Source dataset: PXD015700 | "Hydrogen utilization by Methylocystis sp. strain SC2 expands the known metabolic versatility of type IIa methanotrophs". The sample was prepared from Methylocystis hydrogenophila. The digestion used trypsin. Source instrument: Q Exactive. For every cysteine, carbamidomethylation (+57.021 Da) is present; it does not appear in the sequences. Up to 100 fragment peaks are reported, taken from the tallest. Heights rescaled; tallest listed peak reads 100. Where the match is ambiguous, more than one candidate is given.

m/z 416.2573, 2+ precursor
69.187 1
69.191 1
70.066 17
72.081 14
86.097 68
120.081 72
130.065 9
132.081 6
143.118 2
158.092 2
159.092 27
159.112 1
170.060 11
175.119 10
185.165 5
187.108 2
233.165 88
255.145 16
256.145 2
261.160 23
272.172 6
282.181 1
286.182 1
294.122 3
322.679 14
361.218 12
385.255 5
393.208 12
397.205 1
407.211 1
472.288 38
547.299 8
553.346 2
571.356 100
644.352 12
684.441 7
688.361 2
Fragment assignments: 175.119 y1 +R | 272.172 y2 +P | 385.255 y3 +L | 472.288 y4 +S | 571.356 y5 +V | 286.182 y5²⁺ | 684.441 y6 +I | 261.160 b2 +FI | 158.092 y1-NH3 | 255.145 y2-NH3 | 553.346 y5-H2O | 233.165 a2 | 159.112 int(VS-CO) | 187.108 int(VS) | 70.066 immonium P | 72.081 immonium V | 86.097 immonium L/I | 120.081 immonium F
Assignment: FIVSLPR - 99%
PTMs: none
Bond coverage: 6 of 6
Observed mass: 830.500 Da
Order taken from the database: none